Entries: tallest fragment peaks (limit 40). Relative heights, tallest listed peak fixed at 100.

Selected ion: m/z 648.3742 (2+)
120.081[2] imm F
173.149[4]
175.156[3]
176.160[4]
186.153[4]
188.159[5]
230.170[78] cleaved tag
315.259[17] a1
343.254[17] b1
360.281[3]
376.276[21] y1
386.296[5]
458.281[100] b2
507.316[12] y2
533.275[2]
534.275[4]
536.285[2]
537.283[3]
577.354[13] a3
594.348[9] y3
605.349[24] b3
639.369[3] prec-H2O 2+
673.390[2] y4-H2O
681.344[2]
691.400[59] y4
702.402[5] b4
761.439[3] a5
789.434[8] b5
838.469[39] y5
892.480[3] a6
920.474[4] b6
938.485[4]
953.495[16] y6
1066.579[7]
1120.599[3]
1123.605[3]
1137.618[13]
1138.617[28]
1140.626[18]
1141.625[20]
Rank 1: [TMT6plex]-LDFPSMK[TMT6plex]
How sure: 99%
Elemental formula: C54[13C]8H100N10[15N]2O15S
Calculated mass: 1294.7361 Da
Precursor error: -1.7 ppm
Backbone bonds with an ion: 6 of 6
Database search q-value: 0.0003
Source protein: Lactoylglutathione lyase (Glo1, Q6P7Q4)
Protein positions: 61-67
Protein's organism: Rattus norvegicus
Neutral mass: 1294.734 Da

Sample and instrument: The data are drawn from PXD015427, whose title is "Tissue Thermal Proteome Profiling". The origin of the sample is Rattus norvegicus. The protease here was trypsin. Acquisition: HCD on Q Exactive.